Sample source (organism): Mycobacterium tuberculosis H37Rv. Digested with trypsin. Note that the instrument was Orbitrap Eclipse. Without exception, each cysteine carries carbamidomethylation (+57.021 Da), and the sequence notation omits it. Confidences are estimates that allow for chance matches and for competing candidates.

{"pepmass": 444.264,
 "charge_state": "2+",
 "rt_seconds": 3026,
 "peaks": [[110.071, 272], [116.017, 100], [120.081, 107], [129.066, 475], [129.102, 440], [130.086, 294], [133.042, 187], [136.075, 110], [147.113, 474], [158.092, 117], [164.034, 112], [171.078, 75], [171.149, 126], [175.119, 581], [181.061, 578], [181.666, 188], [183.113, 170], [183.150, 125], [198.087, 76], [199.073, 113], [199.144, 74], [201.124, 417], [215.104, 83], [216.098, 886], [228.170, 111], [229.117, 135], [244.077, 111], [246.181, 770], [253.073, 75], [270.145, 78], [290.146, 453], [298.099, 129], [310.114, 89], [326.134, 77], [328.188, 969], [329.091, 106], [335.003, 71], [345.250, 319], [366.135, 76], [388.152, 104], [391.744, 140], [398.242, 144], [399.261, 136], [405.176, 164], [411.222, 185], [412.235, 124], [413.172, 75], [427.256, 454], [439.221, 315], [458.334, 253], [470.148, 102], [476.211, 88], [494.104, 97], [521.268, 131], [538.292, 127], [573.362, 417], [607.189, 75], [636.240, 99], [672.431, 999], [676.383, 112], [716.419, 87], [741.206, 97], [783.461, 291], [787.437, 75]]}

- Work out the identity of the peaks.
  147.113: y(1) +K; 246.181: y(2) +V; 345.250: y(3) +V; 458.334: y(4) +I; 573.362: y(5) +D; 672.431: y(6) +V; 216.098: b(2) +SQ; 129.102: y(1)-H2O; 130.086: y(1)-NH3; 228.170: y(2)-H2O; 783.461: y(7)-NH3; 391.744: y(7)-H2O²⁺; 198.087: b(2)-H2O; 199.073: b(2)-NH3; 328.188: internal-VDI; 427.256: internal-VDIV

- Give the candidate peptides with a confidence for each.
  - SQVDIVVK - 99%

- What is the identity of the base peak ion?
  The ion at m/z 672.431 is y(6), corresponding to the last 6 residues (VDIVVK), charge 1+.

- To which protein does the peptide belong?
  Probable glutamine-binding lipoprotein GlnH (GLNBP) (glnH, P96257), residues 154 to 161.

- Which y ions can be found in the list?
  y1, y2, y3, y4, y5 and y6.